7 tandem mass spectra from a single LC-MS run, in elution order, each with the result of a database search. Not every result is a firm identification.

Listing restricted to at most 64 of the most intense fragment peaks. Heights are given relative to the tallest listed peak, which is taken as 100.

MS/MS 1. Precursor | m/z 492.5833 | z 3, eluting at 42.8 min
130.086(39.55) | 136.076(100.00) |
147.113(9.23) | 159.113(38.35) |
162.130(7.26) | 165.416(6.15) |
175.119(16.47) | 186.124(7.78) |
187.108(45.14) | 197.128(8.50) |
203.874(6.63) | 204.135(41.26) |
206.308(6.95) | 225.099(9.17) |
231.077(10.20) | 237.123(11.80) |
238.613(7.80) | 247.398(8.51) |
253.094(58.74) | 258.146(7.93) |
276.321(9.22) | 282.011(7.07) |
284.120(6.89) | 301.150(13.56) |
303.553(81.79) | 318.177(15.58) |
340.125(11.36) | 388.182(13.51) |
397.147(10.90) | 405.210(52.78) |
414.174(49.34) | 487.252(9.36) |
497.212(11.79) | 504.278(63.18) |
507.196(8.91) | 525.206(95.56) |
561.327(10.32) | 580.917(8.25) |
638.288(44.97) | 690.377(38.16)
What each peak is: 147.113: y1; 204.135: y2; 318.177: y3; 405.210: y4; 504.278: y5; 690.377: y7; 253.094: b2; 340.125: b3; 397.147: b4; 525.206: b5; 638.288: b6; 130.086: y1-NH3; 186.124: y2-H2O; 187.108: y2-NH3; 301.150: y3-NH3; 388.182: y4-NH3; 487.252: y5-NH3; 507.196: b5-H2O; 225.099: a2; 497.212: a5
Best match: DHSGQIFSVVSNGK with an M+1 precursor (0.99)
PTMs: none | Chemical formula: C63H99N19O22 | Source protein: Thrombospondin-1 (THBS1, F6YR34) | Organism: Equus caballus

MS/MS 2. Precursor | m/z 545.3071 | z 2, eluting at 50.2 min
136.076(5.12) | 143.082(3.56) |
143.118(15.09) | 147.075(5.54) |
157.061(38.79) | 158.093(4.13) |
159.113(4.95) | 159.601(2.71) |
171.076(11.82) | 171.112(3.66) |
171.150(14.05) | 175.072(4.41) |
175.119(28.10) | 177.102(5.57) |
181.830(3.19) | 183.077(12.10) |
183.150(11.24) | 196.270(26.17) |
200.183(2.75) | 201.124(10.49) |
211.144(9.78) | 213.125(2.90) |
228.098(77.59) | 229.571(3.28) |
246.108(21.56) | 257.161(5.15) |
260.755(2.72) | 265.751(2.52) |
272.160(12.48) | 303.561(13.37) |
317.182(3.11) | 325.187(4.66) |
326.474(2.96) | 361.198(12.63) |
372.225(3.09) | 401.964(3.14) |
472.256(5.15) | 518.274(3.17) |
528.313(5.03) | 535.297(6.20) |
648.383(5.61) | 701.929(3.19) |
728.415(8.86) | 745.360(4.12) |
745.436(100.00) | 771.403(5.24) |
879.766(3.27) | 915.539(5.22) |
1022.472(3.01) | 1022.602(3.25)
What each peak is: 175.119: y1; 535.297: y4; 648.383: y5; 745.436: y6; 915.539: y8; 175.072: b2; 246.108: b3; 158.093: y1-NH3; 257.161: y2-NH3; 518.274: y4-NH3; 728.415: y6-NH3; 157.061: b2-H2O; 228.098: b3-H2O; 147.075: a2; 143.118: int. AV-CO; 171.112: int. AV; 183.150: int. PL-CO; 211.144: int. PL; 325.187: int. PLN; 472.256: int. PLNF
Best match: SSAVPLNFVR (0.99)
PTMs: none | Chemical formula: C49H80N14O14 | Source protein: Matrix metallopeptidase 20 (MMP20, F7BFH0) | Organism: Equus caballus

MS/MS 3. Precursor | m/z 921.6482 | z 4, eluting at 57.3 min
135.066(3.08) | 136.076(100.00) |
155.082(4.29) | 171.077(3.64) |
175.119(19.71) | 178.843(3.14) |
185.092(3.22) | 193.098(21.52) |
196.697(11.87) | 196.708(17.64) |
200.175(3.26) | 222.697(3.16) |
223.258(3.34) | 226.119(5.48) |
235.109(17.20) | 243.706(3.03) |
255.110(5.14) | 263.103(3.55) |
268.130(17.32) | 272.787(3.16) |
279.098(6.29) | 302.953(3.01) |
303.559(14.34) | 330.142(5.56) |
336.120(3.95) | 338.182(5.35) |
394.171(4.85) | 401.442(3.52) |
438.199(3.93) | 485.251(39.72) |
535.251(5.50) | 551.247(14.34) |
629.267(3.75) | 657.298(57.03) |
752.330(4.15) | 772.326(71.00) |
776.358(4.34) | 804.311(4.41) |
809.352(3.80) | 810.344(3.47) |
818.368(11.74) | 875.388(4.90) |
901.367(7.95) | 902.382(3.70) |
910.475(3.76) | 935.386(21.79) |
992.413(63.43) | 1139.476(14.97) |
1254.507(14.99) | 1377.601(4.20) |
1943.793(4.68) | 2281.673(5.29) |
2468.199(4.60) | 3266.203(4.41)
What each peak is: 175.119: y1; 338.182: y2; 485.251: y3; 657.298: y5; 772.326: y6; 935.386: y7; 992.413: y8; 1139.476: y9; 1254.507: y10; 330.142: b4; 1377.601: b16; 255.110: b3-H2O; 752.330: b9-H2O; 809.352: b10-H2O; 810.344: b10-NH3; 155.082: int. GP; 171.077: int. GP[Oxidation]; 185.092: int. PS; 226.119: int. GPA; 235.109: int. DF-CO; 263.103: int. DF; 268.130: int. P[Oxidation]GP; 279.098: int. YD; 336.120: int. GYD; 438.199: int. P[Oxidation]GPP[Oxidation]G; 535.251: int. P[Oxidation]P[Oxidation]GPPG; 551.247: int. P[Oxidation]P[Oxidation]GPP[Oxidation]G; 136.076: Y immonium
Best match: GSQGSQGPAGP[Oxidation]P[Oxidation]GPP[Oxidation]GP[Oxidation]P[Oxidation]GPPGPSGGGYDFGYDGDFYR (0.35); anything else (0.65)

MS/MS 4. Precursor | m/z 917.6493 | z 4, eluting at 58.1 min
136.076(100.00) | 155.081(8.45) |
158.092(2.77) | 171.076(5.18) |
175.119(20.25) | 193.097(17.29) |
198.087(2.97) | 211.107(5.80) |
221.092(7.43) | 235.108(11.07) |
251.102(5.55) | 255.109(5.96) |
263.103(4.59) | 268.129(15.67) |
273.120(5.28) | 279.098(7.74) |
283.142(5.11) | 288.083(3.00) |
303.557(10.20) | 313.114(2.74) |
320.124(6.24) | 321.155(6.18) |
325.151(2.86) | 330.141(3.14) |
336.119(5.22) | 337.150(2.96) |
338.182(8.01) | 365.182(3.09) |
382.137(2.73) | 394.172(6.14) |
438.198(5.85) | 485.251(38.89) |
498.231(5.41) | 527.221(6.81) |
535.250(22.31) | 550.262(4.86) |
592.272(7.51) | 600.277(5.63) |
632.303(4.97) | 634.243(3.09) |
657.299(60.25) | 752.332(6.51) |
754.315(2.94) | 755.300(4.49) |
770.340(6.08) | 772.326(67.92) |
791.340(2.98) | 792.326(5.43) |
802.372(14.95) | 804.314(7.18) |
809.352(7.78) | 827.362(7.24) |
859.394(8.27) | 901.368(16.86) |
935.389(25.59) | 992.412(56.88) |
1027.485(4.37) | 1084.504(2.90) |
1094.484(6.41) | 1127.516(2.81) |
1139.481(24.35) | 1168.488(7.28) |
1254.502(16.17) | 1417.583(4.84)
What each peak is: 175.119: y1; 338.182: y2; 485.251: y3; 600.277: y4; 657.299: y5; 772.326: y6; 935.389: y7; 992.412: y8; 1139.481: y9; 1254.502: y10; 1417.583: y11; 273.120: b3; 330.141: b4; 770.340: b9; 827.362: b10; 1094.484: b13; 158.092: y1-NH3; 321.155: y2-NH3; 754.315: y6-H2O; 755.300: y6-NH3; 255.109: b3-H2O; 313.114: b4-NH3; 527.221: b6-H2O; 752.332: b9-H2O; 809.352: b10-H2O; 155.081: int. GP; 171.076: int. P[Oxidation]G; 193.097: int. GY-CO; 211.107: int. PP[Oxidation]; 221.092: int. GY; 235.108: int. DF-CO; 251.102: int. YD-CO; 263.103: int. DF; 268.129: int. GPP[Oxidation]; 279.098: int. YD; 283.142: int. QGP; 288.083: int. DGD; 320.124: int. DFG; 325.151: int. GPP[Oxidation]G; 336.119: int. GYD; 365.182: int. P[Oxidation]GPP; 535.250: int. P[Oxidation]P[Oxidation]GPPG; 136.076: Y immonium
Best match: GSQGSQGPAGPP[Oxidation]GP[Oxidation]P[Oxidation]GPPGPP[Oxidation]GPSGGGYDFGYDGDFYR (0.10); GSQGSQGPAGPP[Oxidation]GP[Oxidation]PGPP[Oxidation]GPP[Oxidation]GPSGGGYDFGYDGDFYR (0.10); GSQGSQGPAGPP[Oxidation]GPP[Oxidation]GP[Oxidation]PGPP[Oxidation]GPSGGGYDFGYDGDFYR (0.10); GSQGSQGPAGPP[Oxidation]GPPGP[Oxidation]P[Oxidation]GPP[Oxidation]GPSGGGYDFGYDGDFYR (0.10); anything else (0.60)
The fragments leave the site open.

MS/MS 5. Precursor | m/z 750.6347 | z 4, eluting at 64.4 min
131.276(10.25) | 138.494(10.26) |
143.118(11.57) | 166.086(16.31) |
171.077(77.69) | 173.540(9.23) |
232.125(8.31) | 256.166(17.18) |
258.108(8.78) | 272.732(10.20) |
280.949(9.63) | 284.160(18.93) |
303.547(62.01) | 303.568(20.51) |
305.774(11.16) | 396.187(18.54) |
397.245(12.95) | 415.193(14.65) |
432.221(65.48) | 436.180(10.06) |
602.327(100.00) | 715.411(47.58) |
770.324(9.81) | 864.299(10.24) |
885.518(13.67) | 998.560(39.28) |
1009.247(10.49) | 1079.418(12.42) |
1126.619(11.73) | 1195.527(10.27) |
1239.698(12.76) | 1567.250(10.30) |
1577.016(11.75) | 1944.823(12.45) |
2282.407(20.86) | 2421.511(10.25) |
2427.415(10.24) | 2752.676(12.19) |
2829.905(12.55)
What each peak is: 432.221: y4; 602.327: y6; 715.411: y7; 885.518: y9; 998.560: y10; 1126.619: y12; 1239.698: y13; 171.077: b2; 258.108: b3; 770.324: b9; 1195.527: b14; 415.193: y4-NH3; 284.160: int. P[Oxidation]GI; 396.187: int. P[Oxidation]GPQ; 397.245: int. P[Oxidation]GIL
Best match: GP[Oxidation]SGEPGTAGPP[Oxidation]GTP[Oxidation]GPQGLLGAP[Oxidation]GILGLP[Oxidation]GSR (0.15); GPSGEP[Oxidation]GTAGPP[Oxidation]GTP[Oxidation]GPQGLLGAP[Oxidation]GILGLP[Oxidation]GSR (0.10); GP[Oxidation]SGEP[Oxidation]GTAGPPGTP[Oxidation]GPQGLLGAP[Oxidation]GILGLP[Oxidation]GSR (0.05); anything else (0.70)
The fragments leave the site open.

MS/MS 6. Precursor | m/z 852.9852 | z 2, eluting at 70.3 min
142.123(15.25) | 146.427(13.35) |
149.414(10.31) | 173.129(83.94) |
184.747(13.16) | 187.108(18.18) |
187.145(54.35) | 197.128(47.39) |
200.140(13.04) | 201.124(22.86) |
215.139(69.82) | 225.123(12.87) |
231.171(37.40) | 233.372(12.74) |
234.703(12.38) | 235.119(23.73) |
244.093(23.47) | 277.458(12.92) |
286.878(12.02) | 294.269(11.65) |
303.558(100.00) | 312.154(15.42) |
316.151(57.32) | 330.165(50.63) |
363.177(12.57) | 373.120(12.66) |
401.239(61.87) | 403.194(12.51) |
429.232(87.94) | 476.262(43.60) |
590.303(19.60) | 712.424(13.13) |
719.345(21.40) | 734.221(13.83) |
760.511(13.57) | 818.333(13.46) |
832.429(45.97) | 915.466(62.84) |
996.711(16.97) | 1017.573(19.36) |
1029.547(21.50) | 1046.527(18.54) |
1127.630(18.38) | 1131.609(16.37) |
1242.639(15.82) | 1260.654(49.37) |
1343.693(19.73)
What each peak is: 231.171: y2; 215.139: b2; 330.165: b3; 429.232: b4; 1017.573: b10; 1131.609: b11; 1260.654: b12; 197.128: b2-H2O; 312.154: b3-H2O; 1242.639: b12-H2O; 187.145: a2; 401.239: a4; 316.151: int. TDV; 363.177: int. PHGA; 476.262: int. PHGAI; 590.303: int. PHGAIN
Best match: ITDVIPHGAINELTVL (0.90)
PTMs: none | Chemical formula: C77H129N19O24 | Source protein: Antithrombin-III (SERPINC1, A0A9L0S3J2) | Organism: Equus caballus

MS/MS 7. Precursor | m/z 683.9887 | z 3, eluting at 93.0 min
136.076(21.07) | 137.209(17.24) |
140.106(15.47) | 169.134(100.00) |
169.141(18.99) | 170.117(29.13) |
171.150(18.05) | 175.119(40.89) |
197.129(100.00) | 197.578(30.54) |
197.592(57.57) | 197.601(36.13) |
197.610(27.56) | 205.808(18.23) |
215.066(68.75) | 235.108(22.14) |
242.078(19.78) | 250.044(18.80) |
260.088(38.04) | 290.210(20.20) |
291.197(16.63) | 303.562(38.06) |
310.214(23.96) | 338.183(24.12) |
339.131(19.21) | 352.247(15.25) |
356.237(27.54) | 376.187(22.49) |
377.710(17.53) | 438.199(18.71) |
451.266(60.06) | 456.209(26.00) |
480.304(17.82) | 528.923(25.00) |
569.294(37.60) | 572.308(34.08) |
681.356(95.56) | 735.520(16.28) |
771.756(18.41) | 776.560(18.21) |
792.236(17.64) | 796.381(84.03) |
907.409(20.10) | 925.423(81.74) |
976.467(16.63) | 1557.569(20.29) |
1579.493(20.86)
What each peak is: 175.119: y1; 338.183: y2; 451.266: y3; 681.356: y5; 796.381: y6; 925.423: y7; 260.088: b2; 456.209: b4; 569.294: b5; 907.409: y7-H2O; 242.078: b2-H2O; 339.131: b3-H2O; 438.199: b4-H2O; 310.214: int. PVL; 376.187: int. LFD; 572.308: int. PVLFD; 136.076: Y immonium
Best match: [Carbamidomethyl]-DSPVLFDFFEDTELYR (0.65); D[Carbamidomethyl]SPVLFDFFEDTELYR (0.05); anything else (0.30)
The fragments leave the site open.

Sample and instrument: Species of origin: Equus caballus. Sample conditions: material: dentin. Digested with trypsin. What were the spectra measured on? Q Exactive HF.